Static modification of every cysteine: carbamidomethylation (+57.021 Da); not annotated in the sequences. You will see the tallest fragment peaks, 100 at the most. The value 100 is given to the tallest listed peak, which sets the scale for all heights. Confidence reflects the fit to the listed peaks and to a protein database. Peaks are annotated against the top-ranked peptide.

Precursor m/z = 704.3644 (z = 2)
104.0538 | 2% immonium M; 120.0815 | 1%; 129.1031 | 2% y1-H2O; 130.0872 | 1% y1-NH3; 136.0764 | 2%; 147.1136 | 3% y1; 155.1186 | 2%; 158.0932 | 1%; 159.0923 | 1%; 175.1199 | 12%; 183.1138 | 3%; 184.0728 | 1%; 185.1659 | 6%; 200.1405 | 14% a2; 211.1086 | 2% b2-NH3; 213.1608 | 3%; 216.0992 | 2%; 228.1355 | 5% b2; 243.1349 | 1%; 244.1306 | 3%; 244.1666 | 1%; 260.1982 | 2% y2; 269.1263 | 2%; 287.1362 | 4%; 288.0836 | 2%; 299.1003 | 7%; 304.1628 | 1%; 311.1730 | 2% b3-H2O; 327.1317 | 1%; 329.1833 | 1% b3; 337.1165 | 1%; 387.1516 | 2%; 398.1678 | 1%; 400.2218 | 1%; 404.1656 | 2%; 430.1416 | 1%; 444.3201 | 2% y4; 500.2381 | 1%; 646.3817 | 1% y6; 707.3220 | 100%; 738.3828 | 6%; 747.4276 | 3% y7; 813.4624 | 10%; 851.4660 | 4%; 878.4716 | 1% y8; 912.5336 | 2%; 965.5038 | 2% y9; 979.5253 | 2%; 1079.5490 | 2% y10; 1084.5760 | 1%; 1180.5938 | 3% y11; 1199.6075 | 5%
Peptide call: NLTNSMTSDALLK
Confidence: 0.99
Modifications: none
Calculated mass: 1406.7075 Da
Explained intensity: 20%
Cleavages seen: 9 of 12
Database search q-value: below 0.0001
Protein: RNA-binding GTPase (CAALFM_C406210CA, A0A1D8PMJ1)
Location: 264-276
Organism: Candida albicans
Neutral mass: 1406.714 Da
Order not fixed by the main ion series: N1-L2, S8-D9, A10-L11

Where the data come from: Species of origin: Candida albicans. Sample details: material: isolated mitochondria; extract: FASP trypsin digest. The digesting enzyme was trypsin. The spectra come from LTQ Orbitrap Elite, and fragmentation was by HCD.